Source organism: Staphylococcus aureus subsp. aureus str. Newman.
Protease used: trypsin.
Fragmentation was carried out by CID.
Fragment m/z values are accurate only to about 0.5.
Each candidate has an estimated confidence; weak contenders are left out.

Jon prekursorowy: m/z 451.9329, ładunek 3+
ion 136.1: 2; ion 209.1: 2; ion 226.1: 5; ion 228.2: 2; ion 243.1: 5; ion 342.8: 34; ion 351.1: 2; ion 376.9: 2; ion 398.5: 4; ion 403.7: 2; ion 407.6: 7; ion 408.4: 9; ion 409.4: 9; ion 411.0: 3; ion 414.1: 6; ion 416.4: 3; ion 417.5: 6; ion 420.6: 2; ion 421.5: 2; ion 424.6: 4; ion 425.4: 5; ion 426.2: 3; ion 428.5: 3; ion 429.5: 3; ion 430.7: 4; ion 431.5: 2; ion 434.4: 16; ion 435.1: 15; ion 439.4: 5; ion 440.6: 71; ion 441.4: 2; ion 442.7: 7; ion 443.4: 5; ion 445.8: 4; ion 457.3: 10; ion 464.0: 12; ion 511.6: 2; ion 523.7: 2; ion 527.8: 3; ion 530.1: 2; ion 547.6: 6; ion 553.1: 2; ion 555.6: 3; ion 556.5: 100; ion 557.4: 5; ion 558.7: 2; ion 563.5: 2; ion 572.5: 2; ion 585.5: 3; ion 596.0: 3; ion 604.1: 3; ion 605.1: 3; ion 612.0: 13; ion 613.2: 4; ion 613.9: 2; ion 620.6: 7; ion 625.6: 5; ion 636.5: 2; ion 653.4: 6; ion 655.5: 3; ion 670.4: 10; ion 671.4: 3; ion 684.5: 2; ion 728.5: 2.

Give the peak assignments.
457.3 (y4), 585.5 (y5 +K), 684.5 (y6 +V), 342.8 (y6^2+), 464.0 (y8^2+ +LE), 556.5 (y10^2+ +GK), 243.1 (b2 +NQ), 670.4 (b6), 440.6 (b8-H2O^2+), 671.4 (b6 13C)

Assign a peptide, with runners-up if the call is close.
NQGKLEVKPNVK [secure, 99%]